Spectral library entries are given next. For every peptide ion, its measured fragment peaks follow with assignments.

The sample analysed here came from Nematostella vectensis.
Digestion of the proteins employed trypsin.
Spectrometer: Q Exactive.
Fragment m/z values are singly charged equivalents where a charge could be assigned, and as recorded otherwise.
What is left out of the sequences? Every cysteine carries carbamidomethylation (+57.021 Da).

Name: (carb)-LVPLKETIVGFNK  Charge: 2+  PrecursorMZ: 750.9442
(104.05,2),
(120.08,7) [F immonium],
(129.10,28) [a(1)],
(130.09,3) [y(1)-17],
(133.04,2),
(147.11,5) [y(1)],
(157.10,35) [b(1)],
(157.13,3),
(183.15,8) [int PL-28],
(185.13,3),
(185.16,3),
(211.14,6) [int PL],
(226.12,3),
(228.17,3) [a(2)],
(244.13,2) [y(2)-17],
(244.17,6),
(256.17,8) [b(2)],
(261.16,8) [y(2)],
(267.07,3),
(284.10,2),
(289.10,2),
(307.14,2),
(318.09,2),
(339.24,6) [int PLK],
(353.22,1) [b(3)],
(357.25,2),
(358.08,2),
(373.19,1),
(375.11,3),
(408.22,1) [y(3)],
(429.12,1),
(446.14,3),
(465.25,10) [y(4)],
(468.28,2) [int PLKE],
(564.31,6) [y(5)],
(574.83,2) [y(10)^2+],
(593.21,1),
(615.35,2),
(648.38,2),
(677.40,3) [y(6)],
(682.41,4) [int PLKETI],
(722.31,3),
(729.44,3),
(747.44,2),
(778.44,5) [y(7)],
(781.48,8),
(838.50,2),
(869.38,3),
(907.49,9) [y(8)],
(910.50,4),
(985.58,4),
(1016.44,4),
(1035.58,18) [y(9)],
(1057.57,3),
(1099.60,2),
(1148.66,2) [y(10)],
(1186.55,2),
(1227.71,5) [y(11)-18],
(1228.68,1),
(1245.72,100) [y(11)],
(1344.79,9) [y(12)],
(1458.86,2),
(1483.85,5),
(1500.88,27) [precursor]
Match confidence: 0.90

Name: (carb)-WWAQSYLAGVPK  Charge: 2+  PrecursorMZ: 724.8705
(101.07,1) [Q immonium],
(104.05,3),
(110.07,6),
(120.08,11),
(129.10,11) [y(1)-18],
(130.07,3),
(130.09,3) [y(1)-17],
(136.08,9) [Y immonium],
(147.11,4) [y(1)],
(159.09,14) [W immonium],
(173.13,2),
(175.12,5),
(187.09,8),
(187.14,5),
(201.12,1),
(214.10,1),
(215.14,1),
(226.16,1) [y(2)-18],
(230.09,7) [b(1)],
(244.17,13) [y(2)],
(299.17,1),
(373.17,1),
(400.26,1) [y(4)],
(416.17,4) [b(2)],
(422.28,1),
(487.21,1) [b(3)],
(546.33,1),
(659.32,1),
(737.37,1),
(834.47,4) [y(8)],
(887.96,1),
(919.49,1),
(962.53,2) [y(9)],
(968.06,1),
(1033.56,5) [y(10)],
(1216.65,1),
(1402.80,5),
(1429.80,2),
(1446.82,100)
Match confidence: 0.90

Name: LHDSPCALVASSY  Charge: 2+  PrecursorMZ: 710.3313
(102.06,3),
(104.05,3),
(110.07,5) [H immonium],
(120.08,9),
(129.07,1),
(129.10,9),
(136.08,17) [Y immonium],
(143.12,3) [int VA-28],
(147.08,5) [int SS-28],
(147.11,2),
(157.06,4) [int SS-18],
(159.08,3) [int AS],
(165.06,8),
(171.11,5) [int VA],
(175.07,13) [int SS],
(175.12,2),
(182.08,37) [y(1)],
(201.12,8),
(213.16,3) [int LV],
(219.15,5),
(223.11,7),
(228.10,8),
(229.12,7),
(234.12,3),
(240.13,5) [int VAS-18],
(251.10,16) [y(2)-18],
(251.15,8) [b(2)],
(258.14,3) [int VAS],
(269.11,41) [y(2)],
(320.12,7),
(329.13,3) [int PCA],
(334.14,2),
(338.13,4) [y(3)-18],
(356.15,10) [y(3)],
(366.18,5) [b(3)],
(409.17,2) [y(4)-18],
(427.18,4) [y(4)],
(432.17,1),
(438.70,2) [b(8)-18^2+],
(442.21,4) [int PCAL],
(453.21,4) [b(4)],
(454.27,7),
(483.24,1),
(532.31,3),
(532.76,3) [b(10)^2+],
(541.28,3) [int PCALV],
(645.40,2),
(690.32,7),
(753.33,3) [a(7)],
(763.32,2) [b(7)-18],
(781.33,58) [b(7)],
(866.42,9) [a(8)],
(876.40,2) [b(8)-18],
(880.40,3),
(894.41,100) [b(8)],
(965.48,4) [a(9)],
(966.47,1),
(993.48,49) [b(9)],
(1036.52,2),
(1063.57,1),
(1064.52,19) [b(10)],
(1133.53,4) [b(11)-18],
(1151.55,4) [b(11)],
(1401.67,2)
Match confidence: 0.99